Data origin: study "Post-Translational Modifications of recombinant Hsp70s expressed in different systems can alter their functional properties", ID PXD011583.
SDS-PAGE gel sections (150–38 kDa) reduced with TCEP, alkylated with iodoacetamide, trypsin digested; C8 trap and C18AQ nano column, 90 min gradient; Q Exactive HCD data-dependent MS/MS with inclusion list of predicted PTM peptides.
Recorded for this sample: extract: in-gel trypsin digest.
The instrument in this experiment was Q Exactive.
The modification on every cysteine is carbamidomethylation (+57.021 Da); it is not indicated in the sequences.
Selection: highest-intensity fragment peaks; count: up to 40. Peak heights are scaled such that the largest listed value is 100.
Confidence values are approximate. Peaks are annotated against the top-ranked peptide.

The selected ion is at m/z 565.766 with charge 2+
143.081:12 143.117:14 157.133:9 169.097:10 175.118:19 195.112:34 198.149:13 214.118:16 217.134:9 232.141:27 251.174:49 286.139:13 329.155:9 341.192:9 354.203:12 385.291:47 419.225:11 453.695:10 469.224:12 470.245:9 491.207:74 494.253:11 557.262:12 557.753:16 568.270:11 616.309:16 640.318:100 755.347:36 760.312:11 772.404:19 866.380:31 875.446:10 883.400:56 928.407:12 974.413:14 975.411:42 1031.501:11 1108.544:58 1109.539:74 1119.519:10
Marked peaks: none made
Match: unassigned
Neutral mass: 1129.517 Da